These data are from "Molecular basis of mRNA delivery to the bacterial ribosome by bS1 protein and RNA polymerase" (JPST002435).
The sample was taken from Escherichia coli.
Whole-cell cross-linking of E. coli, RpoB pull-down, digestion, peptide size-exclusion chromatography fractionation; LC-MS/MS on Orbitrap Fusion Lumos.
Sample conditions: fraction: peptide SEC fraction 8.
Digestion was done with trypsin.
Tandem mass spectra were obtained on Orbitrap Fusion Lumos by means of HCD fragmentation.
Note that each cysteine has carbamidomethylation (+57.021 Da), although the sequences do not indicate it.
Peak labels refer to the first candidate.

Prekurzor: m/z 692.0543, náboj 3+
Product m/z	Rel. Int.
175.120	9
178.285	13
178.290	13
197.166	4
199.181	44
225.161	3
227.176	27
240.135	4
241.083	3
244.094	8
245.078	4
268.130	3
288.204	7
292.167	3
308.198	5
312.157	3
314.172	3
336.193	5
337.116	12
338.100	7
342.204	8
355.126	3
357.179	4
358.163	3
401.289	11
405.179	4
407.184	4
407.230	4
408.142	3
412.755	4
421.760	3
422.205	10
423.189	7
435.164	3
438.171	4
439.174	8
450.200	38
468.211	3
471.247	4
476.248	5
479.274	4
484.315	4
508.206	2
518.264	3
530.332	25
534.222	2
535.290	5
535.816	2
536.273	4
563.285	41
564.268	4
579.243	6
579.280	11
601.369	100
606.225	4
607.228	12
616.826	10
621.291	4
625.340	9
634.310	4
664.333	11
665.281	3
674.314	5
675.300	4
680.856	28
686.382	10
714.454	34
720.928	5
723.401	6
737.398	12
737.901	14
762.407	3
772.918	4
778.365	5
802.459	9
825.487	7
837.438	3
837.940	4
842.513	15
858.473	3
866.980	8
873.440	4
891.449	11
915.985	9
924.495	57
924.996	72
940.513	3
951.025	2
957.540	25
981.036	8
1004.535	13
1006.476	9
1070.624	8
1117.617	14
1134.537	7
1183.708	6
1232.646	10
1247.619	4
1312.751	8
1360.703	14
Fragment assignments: y_5 601.369; y_15^2+ isotope 924.996; y_15^2+ 924.495; a_2 199.181; y_6 714.454; b_11^2+ 680.856; b_2 227.176; y_8 957.540; y_4 530.332; y_7 842.513; b_11 1360.703; b_12^2+ isotope 737.901; b_9 1117.617; b_8 1004.535; b_12^2+ 737.398; b_7 891.449; y_3 401.289; precursor-NH3^3+ 686.382; b_10^2+ 616.826; b_10 1232.646; y_13^2+ 802.459; y_15-NH3^2+ 915.985; y_1 175.120; b_3 342.204; y_14^2+ 866.980; y_11 1312.751; internal-DQ 244.094; y_16^2+ 981.036; y_9 1070.624; y_2 288.204; y_7-NH3 825.487; y_10 1183.708; y_12^2+ 720.928; y_7-H2O^2+ 412.755; b_5 634.310; y_8^2+ 479.274; internal-LDQ 357.179; b_13^2+ 772.918; internal-DE 245.078; b_7-H2O 873.440; b_14^2+ isotope 837.940; b_4 471.247; internal-KELL 484.315; y_8-NH3 940.513; y_7^2+ 421.760; b_14^2+ 837.438; y_14-NH3^2+ 858.473; internal-LDE 358.163; internal-DEY 408.142; internal-IAE 314.172; internal-YK 292.167; b_6 762.407; y_9^2+ 535.816
ID: LLDEYKELLDQIAELLR - secure, 99%
PTMs: none; Theoretical neutral mass: 2073.1358 Da; Precursor error: +2.6 ppm; Intensity explained: 68%; Backbone bonds with an ion: 16 of 16; Source protein: DNA gyrase subunit A (gyrA, P0AES4); Organism: Escherichia coli; Neutral mass: 2073.141 Da